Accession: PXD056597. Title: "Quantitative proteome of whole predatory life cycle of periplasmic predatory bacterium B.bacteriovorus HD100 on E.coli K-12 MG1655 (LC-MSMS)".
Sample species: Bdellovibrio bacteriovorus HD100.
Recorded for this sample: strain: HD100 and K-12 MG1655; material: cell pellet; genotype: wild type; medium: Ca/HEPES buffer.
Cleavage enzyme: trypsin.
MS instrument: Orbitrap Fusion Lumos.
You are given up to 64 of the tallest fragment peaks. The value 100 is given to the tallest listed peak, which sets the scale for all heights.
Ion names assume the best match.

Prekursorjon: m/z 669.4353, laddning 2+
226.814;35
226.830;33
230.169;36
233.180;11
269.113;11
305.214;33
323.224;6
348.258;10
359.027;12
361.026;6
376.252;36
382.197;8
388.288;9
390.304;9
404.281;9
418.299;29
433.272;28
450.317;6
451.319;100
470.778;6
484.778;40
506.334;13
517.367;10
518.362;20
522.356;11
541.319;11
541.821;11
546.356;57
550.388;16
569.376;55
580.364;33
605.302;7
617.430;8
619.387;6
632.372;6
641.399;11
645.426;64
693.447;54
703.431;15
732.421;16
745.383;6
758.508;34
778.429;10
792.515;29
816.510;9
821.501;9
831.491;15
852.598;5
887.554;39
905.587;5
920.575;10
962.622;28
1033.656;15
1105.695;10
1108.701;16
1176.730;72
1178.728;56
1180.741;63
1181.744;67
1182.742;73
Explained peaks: {"451.319": "y1 +K(tmtpro)", "580.364": "y2 +E", "693.447": "y3 +L", "792.515": "y4 +V", "962.622": "y6 +GL", "376.252": "b1 +(tmtpro)-A", "433.272": "b2 +G", "546.356": "b3 +L", "645.426": "b4 +V", "758.508": "b5 +L", "887.554": "b6 +E", "348.258": "a1", "518.362": "a3", "617.430": "a4", "305.214": "whole tag"}
Call: (tmtpro)-AGLVLEK(tmtpro)
Confidence in the match: 99%
Molecular formula: C49[13C]14H110N10[15N]4O16; Calculated mass: 1336.8575 Da; Explained intensity: 39%; Cleavages seen: 6 of 6; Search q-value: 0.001; Protein match: Transcriptional regulator, MarR family (Bd1451, Q6MN15); Residues: 93-99; Organism: Bdellovibrio bacteriovorus; Observed mass: 1336.856 Da; Order not fixed by the main ion series: none